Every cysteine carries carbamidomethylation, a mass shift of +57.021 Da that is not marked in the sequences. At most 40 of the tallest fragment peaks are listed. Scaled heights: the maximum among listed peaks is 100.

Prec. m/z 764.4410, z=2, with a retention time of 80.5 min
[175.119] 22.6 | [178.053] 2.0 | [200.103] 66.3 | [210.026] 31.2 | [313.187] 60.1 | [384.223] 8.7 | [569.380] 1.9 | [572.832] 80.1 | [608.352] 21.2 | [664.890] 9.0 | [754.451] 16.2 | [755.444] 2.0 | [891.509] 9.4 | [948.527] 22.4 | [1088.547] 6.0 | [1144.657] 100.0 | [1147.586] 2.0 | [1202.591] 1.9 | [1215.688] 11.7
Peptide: AQLAPVGHGQPVVVR - confident
Modifications: none; Calculated mass: 1526.8681 Da; Error: -0.5 ppm; Explained intensity: 91%; Bonds covered: 8 of 14; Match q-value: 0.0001; Protein match: Lipoprotein (PP_0753, Q88PU5); Organism: Pseudomonas putida; Neutral mass: 1526.867 Da
Interpreted peaks: 175.119 = y1, 569.380 = y5, 754.451 = y7, 891.509 = y8, 948.527 = y9, 1144.657 = y11, 572.832 = y11 2+, 1215.688 = y12, 608.352 = y12 2+, 664.890 = y13 2+, 200.103 = b2, 313.187 = b3, 384.223 = b4, 755.444 = prec-H2O 2+

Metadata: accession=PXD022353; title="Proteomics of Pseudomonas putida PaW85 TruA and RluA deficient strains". In terms of species, the sample is from Pseudomonas putida KT2440. The sample was digested using trypsin. For these measurements the instrument was LTQ Orbitrap XL.